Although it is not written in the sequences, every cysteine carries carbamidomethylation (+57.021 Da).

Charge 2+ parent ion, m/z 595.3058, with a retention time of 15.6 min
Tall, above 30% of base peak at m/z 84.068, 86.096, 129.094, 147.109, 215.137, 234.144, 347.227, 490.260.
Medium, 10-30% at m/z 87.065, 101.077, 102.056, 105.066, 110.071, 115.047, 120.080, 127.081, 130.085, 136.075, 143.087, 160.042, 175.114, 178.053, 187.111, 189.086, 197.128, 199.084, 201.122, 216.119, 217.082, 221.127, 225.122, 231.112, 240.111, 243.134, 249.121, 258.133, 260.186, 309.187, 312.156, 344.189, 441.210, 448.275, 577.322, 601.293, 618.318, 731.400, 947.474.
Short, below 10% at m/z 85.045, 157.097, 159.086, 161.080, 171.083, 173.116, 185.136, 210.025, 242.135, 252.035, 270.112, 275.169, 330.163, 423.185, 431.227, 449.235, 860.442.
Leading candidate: EISELQSQQK - 0.99
Error: -1.3 ppm; Backbone bonds with an ion: 6 of 9; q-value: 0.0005; Species: Mus musculus; Order not fixed by the main ion series: E1-I2, S7-Q8, Q9-K10
Fragment annotation:
mz,ion
86.096,imm(L/I)
102.056,a(1)
130.085,y(1)-NH3
215.137,a(2)
225.122,b(2)-H2O
243.134,b(2)
275.169,y(2)
312.156,b(3)-H2O
330.163,b(3)
490.260,y(4)
601.293,y(5)-NH3
618.318,y(5)
731.400,y(6)
860.442,y(7)
947.474,y(8)

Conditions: This sample is of Mus musculus origin. The proteins underwent trypsin digestion. Instrument | Q Exactive.